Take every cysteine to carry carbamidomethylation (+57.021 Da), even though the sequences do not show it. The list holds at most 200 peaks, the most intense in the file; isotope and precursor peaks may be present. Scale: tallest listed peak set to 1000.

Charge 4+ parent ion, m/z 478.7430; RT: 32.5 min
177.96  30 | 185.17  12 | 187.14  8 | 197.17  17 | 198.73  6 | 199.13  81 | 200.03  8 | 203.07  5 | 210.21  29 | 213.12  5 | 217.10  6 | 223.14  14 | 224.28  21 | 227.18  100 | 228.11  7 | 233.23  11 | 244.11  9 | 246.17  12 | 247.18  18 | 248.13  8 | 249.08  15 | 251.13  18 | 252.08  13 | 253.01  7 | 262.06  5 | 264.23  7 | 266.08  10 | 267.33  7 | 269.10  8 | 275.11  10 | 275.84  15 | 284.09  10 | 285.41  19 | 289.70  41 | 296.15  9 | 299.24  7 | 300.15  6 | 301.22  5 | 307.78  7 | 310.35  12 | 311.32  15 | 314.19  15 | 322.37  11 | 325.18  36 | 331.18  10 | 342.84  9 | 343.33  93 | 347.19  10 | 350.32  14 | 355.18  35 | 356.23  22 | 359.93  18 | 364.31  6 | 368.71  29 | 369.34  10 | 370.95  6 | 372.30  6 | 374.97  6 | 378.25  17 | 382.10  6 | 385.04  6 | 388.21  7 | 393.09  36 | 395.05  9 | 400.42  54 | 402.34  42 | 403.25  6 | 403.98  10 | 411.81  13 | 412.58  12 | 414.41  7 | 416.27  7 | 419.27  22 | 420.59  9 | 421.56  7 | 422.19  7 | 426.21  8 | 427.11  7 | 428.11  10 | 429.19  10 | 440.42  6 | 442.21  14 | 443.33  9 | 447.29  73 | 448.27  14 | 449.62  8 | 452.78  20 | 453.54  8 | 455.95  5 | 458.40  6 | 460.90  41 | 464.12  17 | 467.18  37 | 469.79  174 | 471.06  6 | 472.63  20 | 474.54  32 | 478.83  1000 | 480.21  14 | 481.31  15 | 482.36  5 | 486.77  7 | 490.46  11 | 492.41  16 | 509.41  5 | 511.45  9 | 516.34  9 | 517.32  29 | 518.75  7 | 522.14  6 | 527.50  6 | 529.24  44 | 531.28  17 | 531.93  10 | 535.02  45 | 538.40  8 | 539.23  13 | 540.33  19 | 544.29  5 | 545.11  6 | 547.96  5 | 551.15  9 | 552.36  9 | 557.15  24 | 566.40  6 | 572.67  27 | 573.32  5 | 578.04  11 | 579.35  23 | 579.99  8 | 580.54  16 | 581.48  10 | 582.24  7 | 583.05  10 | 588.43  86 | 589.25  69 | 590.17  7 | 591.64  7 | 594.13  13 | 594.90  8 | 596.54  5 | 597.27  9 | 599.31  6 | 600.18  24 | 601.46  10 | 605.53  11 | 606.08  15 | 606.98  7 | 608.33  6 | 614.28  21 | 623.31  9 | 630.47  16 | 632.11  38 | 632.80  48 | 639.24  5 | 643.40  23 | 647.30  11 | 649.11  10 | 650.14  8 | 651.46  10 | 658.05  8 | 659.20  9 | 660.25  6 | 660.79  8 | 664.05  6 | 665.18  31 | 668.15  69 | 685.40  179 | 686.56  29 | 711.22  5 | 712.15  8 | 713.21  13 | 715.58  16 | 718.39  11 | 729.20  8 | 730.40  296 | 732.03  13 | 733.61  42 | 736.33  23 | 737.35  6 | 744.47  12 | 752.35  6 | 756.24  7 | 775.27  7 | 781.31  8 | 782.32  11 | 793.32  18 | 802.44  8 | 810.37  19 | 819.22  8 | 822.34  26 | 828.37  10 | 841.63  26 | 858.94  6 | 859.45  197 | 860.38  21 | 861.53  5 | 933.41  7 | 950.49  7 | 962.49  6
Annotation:
- 402.34: y3
- 517.32: y4
- 588.43: y5
- 685.40: y6
- 343.33: y6^2
- 822.34: y7
- 950.49: y8
- 393.09: y10^3
- 632.80: y11^2
- 668.15: y12^2
- 733.61: y13^2
- 197.17: b2
- 310.35: b3
- 447.29: b4
- 289.70: b5^2
- 325.18: b6^2
- 368.71: b7^2
- 474.54: parent-H2O^4
- 403.25: y3 13C
- 448.27: b4 13C
- 686.56: y6 13C
Sequence: PVLHMASPEQHPADLNR - 99%
Mods: none | Matched intensity: 19% | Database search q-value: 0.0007 | From protein: Tyrosine-protein phosphatase non-receptor type 12 (Ptpn12, P35831) | Stretches of unproven order: P1-V2, P8-E9, L15-R17

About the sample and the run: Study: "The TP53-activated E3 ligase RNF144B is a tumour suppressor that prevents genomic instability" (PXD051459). Taxonomy: Mus musculus. The sample: material: oncogene-expressing (E1A, HRas G12V) mouse embryonic fibroblasts; genotype: control shRNA (Renilla); medium: DMEM with 10% FBS. Digestion of the proteins employed trypsin. MS2 spectra: HCD, acquired on Orbitrap Eclipse. Low-resolution MS/MS; allow 0.5 m/z on fragment masses.